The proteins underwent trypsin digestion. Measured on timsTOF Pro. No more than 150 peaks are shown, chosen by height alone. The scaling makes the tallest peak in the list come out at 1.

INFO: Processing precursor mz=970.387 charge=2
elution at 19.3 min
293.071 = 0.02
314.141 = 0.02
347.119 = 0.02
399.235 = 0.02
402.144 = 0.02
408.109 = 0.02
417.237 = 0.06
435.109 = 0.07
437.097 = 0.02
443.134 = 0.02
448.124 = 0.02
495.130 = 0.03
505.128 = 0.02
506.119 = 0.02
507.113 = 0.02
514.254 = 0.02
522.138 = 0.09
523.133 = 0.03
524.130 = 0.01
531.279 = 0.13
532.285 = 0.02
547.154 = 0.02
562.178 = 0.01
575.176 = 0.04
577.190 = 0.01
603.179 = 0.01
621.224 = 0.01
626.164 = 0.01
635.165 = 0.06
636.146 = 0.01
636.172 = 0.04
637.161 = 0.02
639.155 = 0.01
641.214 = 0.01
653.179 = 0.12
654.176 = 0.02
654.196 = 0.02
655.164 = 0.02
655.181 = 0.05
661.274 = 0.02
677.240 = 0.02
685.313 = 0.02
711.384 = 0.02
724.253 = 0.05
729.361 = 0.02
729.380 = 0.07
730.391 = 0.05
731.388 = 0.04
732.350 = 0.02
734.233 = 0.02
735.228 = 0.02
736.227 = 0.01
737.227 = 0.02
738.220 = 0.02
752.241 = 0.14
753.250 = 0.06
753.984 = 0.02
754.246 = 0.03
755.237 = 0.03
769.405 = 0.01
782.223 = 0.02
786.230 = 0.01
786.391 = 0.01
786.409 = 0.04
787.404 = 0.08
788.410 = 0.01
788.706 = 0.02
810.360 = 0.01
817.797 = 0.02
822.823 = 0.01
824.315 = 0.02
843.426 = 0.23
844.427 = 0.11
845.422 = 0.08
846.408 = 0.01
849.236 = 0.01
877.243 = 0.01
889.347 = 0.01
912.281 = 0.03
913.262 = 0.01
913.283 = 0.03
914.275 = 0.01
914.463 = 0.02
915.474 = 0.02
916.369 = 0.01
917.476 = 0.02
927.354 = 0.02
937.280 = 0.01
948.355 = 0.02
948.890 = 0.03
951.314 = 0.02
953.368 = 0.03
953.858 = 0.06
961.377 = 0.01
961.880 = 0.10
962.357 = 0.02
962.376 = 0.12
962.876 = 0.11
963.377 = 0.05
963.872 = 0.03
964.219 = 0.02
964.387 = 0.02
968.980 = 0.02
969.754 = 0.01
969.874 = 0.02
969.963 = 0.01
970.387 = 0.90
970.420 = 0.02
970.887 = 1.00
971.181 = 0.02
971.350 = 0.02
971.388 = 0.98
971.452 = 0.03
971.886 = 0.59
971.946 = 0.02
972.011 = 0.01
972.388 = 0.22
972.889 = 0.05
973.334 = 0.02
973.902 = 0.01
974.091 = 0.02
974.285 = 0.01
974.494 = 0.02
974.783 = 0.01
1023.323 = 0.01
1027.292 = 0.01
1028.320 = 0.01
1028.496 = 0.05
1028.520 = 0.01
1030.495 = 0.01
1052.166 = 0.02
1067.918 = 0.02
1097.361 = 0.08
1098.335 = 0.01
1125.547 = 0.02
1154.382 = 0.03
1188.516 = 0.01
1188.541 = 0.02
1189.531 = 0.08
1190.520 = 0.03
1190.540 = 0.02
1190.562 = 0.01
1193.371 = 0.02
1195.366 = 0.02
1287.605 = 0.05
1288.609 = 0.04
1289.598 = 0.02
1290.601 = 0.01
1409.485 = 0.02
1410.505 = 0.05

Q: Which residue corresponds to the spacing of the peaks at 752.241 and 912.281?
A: The difference is 160.040, which corresponds to cysteine (C) with carbamidomethylation, residue mass 160.031.

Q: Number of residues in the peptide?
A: Length: 17 residues.

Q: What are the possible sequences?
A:
1. C[Carbamidomethyl]C[Carbamidomethyl]NSMVC[Carbamidomethyl]NAGGPTNLER (prob. 99%)

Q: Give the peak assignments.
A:
- precursor 2+ isotope, 970.887
- precursor 2+ 2nd isotope, 971.388
- precursor 2+, 970.387
- precursor 2+ 3rd isotope, 971.886
- y8, 843.426
- b6, 752.241
- y4, 531.279
- b5, 653.179
- precursor-NH3 2+ isotope, 962.376
- precursor-NH3 2+ 2nd isotope, 962.876
- y8 isotope, 844.427
- precursor-NH3 2+, 961.880
- b4, 522.138
- b9, 1097.361
- b3, 435.109
- y6, 729.380
- b6 isotope, 753.250
- b5-H2O, 635.165
- y3, 417.237
- precursor-NH3 2+ 3rd isotope, 963.377
- a6, 724.253
- y12, 1287.605
- y7, 786.409
- b5-H2O isotope, 636.172
- y12 isotope, 1288.609
- b10, 1154.382
- b7 isotope, 913.283
- b7, 912.281
- y4 isotope, 532.285
- b6-NH3, 735.228
- y11, 1188.541
- b5 isotope, 654.176
- y9 isotope, 915.474
- a2, 293.071
- b11-H2O, 1193.371
- y9, 914.463
- b13, 1409.485
- y4-NH3, 514.254
- y3-H2O, 399.235
- b6-H2O, 734.233
- y6-H2O, 711.384
- y10, 1028.520
- b5-NH3, 636.146
- b6-NH3 isotope, 736.227
- precursor-H2O 2+, 961.377
- y15 2+, 810.360